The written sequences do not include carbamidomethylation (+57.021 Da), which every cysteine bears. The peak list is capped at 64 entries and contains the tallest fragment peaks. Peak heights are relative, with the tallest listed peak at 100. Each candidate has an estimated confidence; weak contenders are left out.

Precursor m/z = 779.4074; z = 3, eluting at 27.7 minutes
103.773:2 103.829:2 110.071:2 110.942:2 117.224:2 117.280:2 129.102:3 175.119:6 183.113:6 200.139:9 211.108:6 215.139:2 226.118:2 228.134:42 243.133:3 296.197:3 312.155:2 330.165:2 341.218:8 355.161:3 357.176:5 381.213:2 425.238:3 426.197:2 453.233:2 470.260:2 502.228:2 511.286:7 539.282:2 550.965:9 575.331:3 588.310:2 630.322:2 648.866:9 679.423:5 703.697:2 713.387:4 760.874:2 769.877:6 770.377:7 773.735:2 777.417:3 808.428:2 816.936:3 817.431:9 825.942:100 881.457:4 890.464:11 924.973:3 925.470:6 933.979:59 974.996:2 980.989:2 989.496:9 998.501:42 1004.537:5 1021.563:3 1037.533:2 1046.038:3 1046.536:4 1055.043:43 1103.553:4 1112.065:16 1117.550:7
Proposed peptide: INLESEPQEFKPIGTAHNRR
Assignment confidence: secure, 99%
Chemical formula: C101H162N32O32
Monoisotopic mass: 2335.2033 Da
Precursor mass error: -1.2 ppm
Share of listed intensity explained: 86%
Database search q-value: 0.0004
Neutral mass: 2335.200 Da
Peak labels:
103.773 2 none
103.829 2 none
110.071 2 imm(H)
110.942 2 none
117.224 2 none
117.280 2 none
129.102 3 none
175.119 6 y1
183.113 6 none
200.139 9 a2
211.108 6 b2-17
215.139 2 LE-28 internal
226.118 2 PQ internal
228.134 42 b2
243.133 3 LE internal
296.197 3 none
312.155 2 LES-18 internal
330.165 2 LES internal
341.218 8 b3
355.161 3 EPQ internal
357.176 5 NLE internal
381.213 2 none
425.238 3 none
426.197 2 none
453.233 2 b4-17
470.260 2 b4
502.228 2 PQEF internal
511.286 7 y9^2
539.282 2 b5-18
550.965 9 none
575.331 3 y10^2
588.310 2 none
630.322 2 PQEFK internal
648.866 9 y11^2
679.423 5 none
703.697 2 y18^3
713.387 4 y12^2
760.874 2 none
769.877 6 none
770.377 7 none
773.735 2 parent-17^3
777.417 3 y13^2
808.428 2 none
816.936 3 y14-18^2
817.431 9 y14-17^2
825.942 100 y14^2
881.457 4 y15-18^2
890.464 11 y15^2
924.973 3 y16-18^2
925.470 6 y16-17^2
933.979 59 y16^2
974.996 2 none
980.989 2 none
989.496 9 y17-18^2
998.501 42 y17^2
1004.537 5 y9-17
1021.563 3 y9
1037.533 2 none
1046.038 3 y18-18^2
1046.536 4 y18-17^2
1055.043 43 y18^2
1103.553 4 y19-17^2
1112.065 16 y19^2
1117.550 7 none

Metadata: The origin of the sample is Homo sapiens. Protein cleavage by trypsin. The instrument was Q Exactive, and the fragmentation method was HCD.